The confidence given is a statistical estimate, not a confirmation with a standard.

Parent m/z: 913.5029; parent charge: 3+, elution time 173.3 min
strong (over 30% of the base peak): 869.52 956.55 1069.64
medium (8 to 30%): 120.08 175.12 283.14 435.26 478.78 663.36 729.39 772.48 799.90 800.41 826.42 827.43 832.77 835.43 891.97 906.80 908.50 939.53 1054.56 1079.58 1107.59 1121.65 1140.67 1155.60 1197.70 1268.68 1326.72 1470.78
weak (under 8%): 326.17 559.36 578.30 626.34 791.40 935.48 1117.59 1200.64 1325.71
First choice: VRVTASDPLDTLGSEGALSPGGVASLLR (99%)
Mods: none | Calculated mass: 2737.4610 Da | Observed mass: 2737.487 Da | Order not shown by the fragments: V1-D7, P8-L9, G21-V23, A24-L27
Fragment assignments:
120.08,b2-NH3++
175.12,y1
326.17,internal DPL
435.26,y9++
478.78,y10++
559.36,y5
578.30,b11++
626.34,b12-NH3++
663.36,b13++
729.39,b7
772.48,y8
791.40,b16-NH3++
799.90,b16++
800.41,b16++ iso1
826.42,b17-H2O++
835.43,b17++
869.52,y9
891.97,b18++
935.48,b19++
939.53,b9
956.55,y10
1054.56,b10
1069.64,y11
1140.67,y12
1155.60,b11
1197.70,y13
1268.68,b12
1325.71,b13
1326.72,y14
1470.78,y16

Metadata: The biological material was derived from Homo sapiens. Conditions of this sample: material: prostate tissue, FFPE radical prostatectomy; extract: whole cell protein extract, FASP digest; method: super-SILAC spike-in, SAX fractionation, Q Exactive. Ion dissociation was performed by HCD.